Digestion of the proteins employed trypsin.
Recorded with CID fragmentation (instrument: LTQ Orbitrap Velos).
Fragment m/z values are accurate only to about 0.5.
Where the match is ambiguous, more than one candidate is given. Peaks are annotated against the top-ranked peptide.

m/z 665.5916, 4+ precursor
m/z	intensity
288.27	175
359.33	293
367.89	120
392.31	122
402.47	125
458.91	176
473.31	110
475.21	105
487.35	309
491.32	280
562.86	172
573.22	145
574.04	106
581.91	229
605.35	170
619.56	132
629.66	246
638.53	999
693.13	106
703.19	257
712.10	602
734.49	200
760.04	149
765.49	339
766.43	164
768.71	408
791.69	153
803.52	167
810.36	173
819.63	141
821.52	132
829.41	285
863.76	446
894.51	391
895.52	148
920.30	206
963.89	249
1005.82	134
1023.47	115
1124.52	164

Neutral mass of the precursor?
The m/z less the proton mass (1.00728), all multiplied by 4, is 2658.337 Da.

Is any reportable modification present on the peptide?
Yes, record an iTRAQ 8-plex tag on the N-terminus.

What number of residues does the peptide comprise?
It has 20 residues.

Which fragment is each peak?
288.27 = y2, 359.33 = y3, 487.35 = y4, 765.49 = y6, 894.51 = y7, 1023.47 = y8, 1124.52 = y9, 562.86 = y9++, 619.56 = y10++, 693.13 = y11++, 863.76 = y14++, 920.30 = y15++, 963.89 = y16++, 392.31 = b1, 491.32 = b2, 605.35 = b3, 734.49 = b4, 367.89 = b4++, 821.52 = b5, 638.53 = b9++, 712.10 = b10++, 768.71 = b11++, 1005.82 = b15++, 473.31 = b2-H2O, 803.52 = b5-H2O, 766.43 = y6 M+1, 895.52 = y7 M+1

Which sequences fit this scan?
(itraq8)-SVNESLNNLFITEEDYQALR
Assignment confidence: near certain
Alternative assignments: none found

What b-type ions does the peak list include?
b1, b2, b3, b4, b5, b9, b10, b11 and b15.

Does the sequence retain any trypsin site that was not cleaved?
No missed cleavages.